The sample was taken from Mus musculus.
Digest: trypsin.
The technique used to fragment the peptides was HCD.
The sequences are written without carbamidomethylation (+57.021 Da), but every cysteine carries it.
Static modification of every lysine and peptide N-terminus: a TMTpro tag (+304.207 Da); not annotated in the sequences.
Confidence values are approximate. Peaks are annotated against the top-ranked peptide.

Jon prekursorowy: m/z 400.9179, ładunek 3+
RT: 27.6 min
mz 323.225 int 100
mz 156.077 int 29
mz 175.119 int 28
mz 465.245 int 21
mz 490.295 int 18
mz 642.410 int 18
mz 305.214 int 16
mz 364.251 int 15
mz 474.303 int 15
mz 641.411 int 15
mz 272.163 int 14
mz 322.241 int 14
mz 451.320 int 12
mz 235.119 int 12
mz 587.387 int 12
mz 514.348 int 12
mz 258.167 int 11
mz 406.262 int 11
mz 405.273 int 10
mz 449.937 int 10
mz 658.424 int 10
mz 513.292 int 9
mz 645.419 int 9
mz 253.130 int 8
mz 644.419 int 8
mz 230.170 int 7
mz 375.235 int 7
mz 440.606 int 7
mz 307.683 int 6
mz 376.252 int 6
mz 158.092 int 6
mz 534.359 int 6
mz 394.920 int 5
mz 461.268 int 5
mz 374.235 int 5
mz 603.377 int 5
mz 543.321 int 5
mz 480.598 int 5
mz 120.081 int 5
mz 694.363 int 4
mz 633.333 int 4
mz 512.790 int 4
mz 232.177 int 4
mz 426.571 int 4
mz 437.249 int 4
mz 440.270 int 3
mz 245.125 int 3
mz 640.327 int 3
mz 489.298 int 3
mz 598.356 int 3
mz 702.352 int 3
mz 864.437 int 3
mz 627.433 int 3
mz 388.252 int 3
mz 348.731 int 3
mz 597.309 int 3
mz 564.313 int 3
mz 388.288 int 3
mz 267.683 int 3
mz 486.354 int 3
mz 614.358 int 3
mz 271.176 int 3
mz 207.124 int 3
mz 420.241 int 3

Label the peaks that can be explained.
158.092 y1-NH3
175.119 y1
245.125 y2-NH3
272.163 b2++
305.214 tag ion
307.683 b3++
375.235 y3
406.262 b1
474.303 y4
543.321 b2
587.387 y5
614.358 b3
658.424 y6

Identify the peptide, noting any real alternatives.
THAIVISR
Match confidence: 0.98

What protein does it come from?
Secernin-1 (Scrn1, Q9CZC8), residues 65 to 72.

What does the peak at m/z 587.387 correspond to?
The peak at m/z 587.387 is the ion y5, which here means the last 5 residues (IVISR), charge 1+.

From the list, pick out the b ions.
b1, b2 and b3.

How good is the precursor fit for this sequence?
Computed m/z 400.9176, giving +0.6 ppm error.